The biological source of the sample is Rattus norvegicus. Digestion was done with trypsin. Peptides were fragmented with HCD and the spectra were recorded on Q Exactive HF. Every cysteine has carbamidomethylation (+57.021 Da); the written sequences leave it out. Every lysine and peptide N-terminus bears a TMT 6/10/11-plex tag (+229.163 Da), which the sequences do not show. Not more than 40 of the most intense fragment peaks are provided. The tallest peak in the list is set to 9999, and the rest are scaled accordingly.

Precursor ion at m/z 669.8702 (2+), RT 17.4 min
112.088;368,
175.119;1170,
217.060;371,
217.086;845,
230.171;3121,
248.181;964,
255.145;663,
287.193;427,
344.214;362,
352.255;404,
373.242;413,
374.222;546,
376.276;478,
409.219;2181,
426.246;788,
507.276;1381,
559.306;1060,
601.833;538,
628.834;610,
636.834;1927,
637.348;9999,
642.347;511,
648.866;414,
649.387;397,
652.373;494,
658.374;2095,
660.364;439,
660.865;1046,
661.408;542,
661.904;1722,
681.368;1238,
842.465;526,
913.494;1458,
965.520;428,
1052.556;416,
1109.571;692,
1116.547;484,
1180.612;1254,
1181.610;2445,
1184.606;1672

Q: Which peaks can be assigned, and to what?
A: 112.088 = Imm-R-17, 175.119 = y1, 230.171 = tag ion, 255.145 = y2-17, 287.193 = b1, 374.222 = b2, 409.219 = y4-17, 426.246 = y4, 559.306 = b5, 658.374 = b6, 660.865 = parent-18^2, 681.368 = y7, 842.465 = b8, 913.494 = b9, 965.520 = y11, 1052.556 = y12

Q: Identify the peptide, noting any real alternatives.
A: GSGGAVPSAPGPR
ID confidence: 0.99
Competing matches: none

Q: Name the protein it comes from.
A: Nuclear transcription factor, X-box binding-like 1 (Nfxl1, F1LNF3), residues 41 to 53.

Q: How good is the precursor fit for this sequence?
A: The mass error is +0.3 ppm, as the calculated m/z is 669.8700.

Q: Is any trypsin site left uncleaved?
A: No missed cleavages.

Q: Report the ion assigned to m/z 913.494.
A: At m/z 913.494 the ion is b9, which denotes the first 9 residues (GSGGAVPSA), charge 1+.